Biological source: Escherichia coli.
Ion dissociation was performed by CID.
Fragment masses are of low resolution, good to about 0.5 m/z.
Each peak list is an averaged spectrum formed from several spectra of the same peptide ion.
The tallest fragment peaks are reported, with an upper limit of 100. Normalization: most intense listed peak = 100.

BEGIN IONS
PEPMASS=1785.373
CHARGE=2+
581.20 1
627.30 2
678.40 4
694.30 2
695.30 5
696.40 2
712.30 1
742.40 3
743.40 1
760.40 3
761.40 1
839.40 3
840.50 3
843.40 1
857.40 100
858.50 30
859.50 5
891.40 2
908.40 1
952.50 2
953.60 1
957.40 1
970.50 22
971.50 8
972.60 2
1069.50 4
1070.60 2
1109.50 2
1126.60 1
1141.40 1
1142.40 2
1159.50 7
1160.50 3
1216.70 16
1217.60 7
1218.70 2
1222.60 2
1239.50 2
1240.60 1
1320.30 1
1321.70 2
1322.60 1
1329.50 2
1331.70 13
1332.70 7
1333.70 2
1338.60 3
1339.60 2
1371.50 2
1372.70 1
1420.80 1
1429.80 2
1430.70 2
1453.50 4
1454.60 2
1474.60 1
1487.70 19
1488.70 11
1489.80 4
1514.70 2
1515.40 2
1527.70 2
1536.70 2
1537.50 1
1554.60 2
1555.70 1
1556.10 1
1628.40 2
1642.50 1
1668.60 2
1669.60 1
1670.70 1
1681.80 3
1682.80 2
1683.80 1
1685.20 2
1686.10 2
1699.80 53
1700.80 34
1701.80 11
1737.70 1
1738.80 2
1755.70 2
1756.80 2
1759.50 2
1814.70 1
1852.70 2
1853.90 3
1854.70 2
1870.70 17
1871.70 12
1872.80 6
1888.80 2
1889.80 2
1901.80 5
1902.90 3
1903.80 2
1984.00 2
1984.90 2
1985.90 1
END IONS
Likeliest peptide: EANNLGIPVFAIVDTNSDPDGVDFVIPGNDDAIR
Estimated probability: 0.99
Modified residues: none | Elemental formula: C156H241N41O55 | Calculated mass: 3568.7322 Da | Share of listed intensity explained: 75% | Bonds covered: 12 of 33 | Protein match: Small ribosomal subunit protein uS2 (rpsB, P0A7V0) | Position in protein: 175-208 | Taxon: Escherichia coli
Ions assigned: {"760.40": "y7", "857.40": "y8 +P", "970.50": "y9 +I", "1069.50": "y10 +V", "1216.70": "y11 +F", "1331.70": "y12 +D", "1430.70": "y13 +V", "1487.70": "y14 +G", "1699.80": "y16 +PD", "1901.80": "y18 +SD", "1239.50": "b12", "1338.60": "b13 +V", "1870.70": "b18", "742.40": "y7-H2O", "839.40": "y8-H2O", "1681.80": "y16-H2O", "694.30": "b7-H2O", "695.30": "b7-NH3", "1321.70": "b13-NH3", "1853.90": "b18-NH3", "696.40": "b7-NH3 iso1", "743.40": "y7-H2O iso1", "761.40": "y7 iso1", "858.50": "y8 iso1", "971.50": "y9 iso1", "1070.60": "y10 iso1", "1217.60": "y11 iso1", "1240.60": "b12 iso1", "1322.60": "b13-NH3 iso1", "1332.70": "y12 iso1", "1339.60": "b13 iso1", "1488.70": "y14 iso1", "1700.80": "y16 iso1", "1871.70": "b18 iso1", "1902.90": "y18 iso1"}